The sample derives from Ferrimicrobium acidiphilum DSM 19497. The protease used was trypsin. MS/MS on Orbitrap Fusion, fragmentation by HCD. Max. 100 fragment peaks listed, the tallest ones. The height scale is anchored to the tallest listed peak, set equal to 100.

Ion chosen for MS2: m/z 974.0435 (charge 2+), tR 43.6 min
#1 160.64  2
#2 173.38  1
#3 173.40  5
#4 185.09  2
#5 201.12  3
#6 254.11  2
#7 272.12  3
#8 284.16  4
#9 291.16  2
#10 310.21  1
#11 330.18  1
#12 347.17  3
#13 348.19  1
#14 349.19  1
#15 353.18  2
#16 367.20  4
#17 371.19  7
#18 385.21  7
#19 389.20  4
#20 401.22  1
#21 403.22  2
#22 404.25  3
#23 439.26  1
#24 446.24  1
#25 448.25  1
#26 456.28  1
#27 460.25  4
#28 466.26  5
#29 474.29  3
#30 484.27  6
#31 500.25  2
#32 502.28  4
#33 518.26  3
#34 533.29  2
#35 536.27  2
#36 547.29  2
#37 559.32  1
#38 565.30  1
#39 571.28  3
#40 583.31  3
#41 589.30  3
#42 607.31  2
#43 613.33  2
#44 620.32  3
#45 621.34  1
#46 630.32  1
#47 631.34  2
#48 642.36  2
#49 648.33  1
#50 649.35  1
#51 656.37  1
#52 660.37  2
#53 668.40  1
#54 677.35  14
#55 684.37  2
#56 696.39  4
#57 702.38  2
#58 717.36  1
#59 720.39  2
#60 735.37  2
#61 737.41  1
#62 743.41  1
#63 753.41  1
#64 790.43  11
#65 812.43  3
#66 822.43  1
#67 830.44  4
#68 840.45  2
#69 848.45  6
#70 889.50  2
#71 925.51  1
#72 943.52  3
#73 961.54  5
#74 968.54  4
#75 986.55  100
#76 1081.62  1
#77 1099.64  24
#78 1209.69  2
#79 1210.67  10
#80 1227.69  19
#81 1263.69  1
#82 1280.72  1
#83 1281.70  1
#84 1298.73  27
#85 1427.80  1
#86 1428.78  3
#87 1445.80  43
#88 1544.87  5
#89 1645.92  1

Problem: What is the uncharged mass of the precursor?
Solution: The neutral mass is 1946.072 Da, from (m/z − 1.00728) × 2.

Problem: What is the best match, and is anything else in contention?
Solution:
1) ISTTVFAQIPVIGSELGSK: very strong, 99%

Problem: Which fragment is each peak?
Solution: b2 = 201.12 | b3-H2O = 284.16 | y3 = 291.16 | internal IPV = 310.21 | internal TVF-H2O = 330.18 | internal FAQ = 347.17 | internal TVF = 348.19 | b4-H2O = 385.21 | internal STTV = 389.20 | b4 = 403.22 | y4 = 404.25 | internal VFAQ = 446.24 | internal FAQI = 460.25 | a5 = 474.29 | b5-H2O = 484.27 | b5 = 502.28 | y5 = 533.29 | internal PVIGSE = 583.31 | y6 = 620.32 | b6-H2O = 631.34 | b6 = 649.35 | y7 = 677.35 | b7-H2O = 702.38 | b7 = 720.39 | y8 = 790.43 | b8-H2O = 830.44 | b8 = 848.45 | y9 = 889.50 | b9-H2O = 943.52 | b9 = 961.54 | y10-H2O = 968.54 | y10 = 986.55 | y11-H2O = 1081.62 | y11 = 1099.64 | y12-H2O = 1209.69 | y12-NH3 = 1210.67 | y12 = 1227.69 | y13-H2O = 1280.72 | y13-NH3 = 1281.70 | y13 = 1298.73 | y14-H2O = 1427.80 | y14-NH3 = 1428.78 | y14 = 1445.80 | y15 = 1544.87 | y16 = 1645.92

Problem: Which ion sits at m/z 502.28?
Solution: The identity of the m/z 502.28 peak is b5: the first 5 residues (ISTTV), charge 1+.

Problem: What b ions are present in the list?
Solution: b2, b4, b5, b6, b7, b8 and b9.

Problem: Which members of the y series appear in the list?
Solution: y3, y4, y5, y6, y7, y8, y9, y10, y11, y12, y13, y14, y15 and y16.